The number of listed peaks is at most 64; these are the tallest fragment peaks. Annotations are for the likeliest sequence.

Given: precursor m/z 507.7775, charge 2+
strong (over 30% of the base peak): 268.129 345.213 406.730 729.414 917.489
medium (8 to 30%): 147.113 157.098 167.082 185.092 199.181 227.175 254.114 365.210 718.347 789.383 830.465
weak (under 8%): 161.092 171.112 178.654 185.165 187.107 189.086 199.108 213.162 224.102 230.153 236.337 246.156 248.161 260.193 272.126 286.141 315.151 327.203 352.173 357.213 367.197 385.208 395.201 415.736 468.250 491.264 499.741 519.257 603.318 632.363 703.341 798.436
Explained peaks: y1 +K 147.113; y2 +T 248.161; y3 +P 345.213; y6 +SSI 632.363; y7 +P 729.414; y7^2 365.210; y8 +T 830.465; y8^2 415.736; y9 +S 917.489; b2 +PS 185.092; b3 +T 286.141; y2-H2O 230.153; y3-H2O 327.203; y8-H2O^2 406.730; b2-H2O 167.082; b3-H2O 268.129; a2 157.098; int. ST-CO 161.092; int. TP-CO 171.112; int. ST 189.086; int. TP 199.108; int. PSS-H2O 254.114; int. PSS 272.126; int. PSSI 385.208
Best hit: PSTPSSIPTK (confidence 99%)
Calculated monoisotopic mass: 1013.5393 Da; Share of listed intensity explained: 76%; Bonds covered: 7 of 9; Protein's organism: Arabidopsis thaliana; Observed mass: 1013.540 Da; Stretches of unproven order: S5-I7

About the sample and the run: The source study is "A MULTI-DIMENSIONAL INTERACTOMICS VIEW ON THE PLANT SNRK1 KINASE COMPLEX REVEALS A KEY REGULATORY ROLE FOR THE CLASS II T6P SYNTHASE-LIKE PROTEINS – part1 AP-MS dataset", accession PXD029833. Species of origin: Arabidopsis thaliana. Proteins were cut into peptides with trypsin.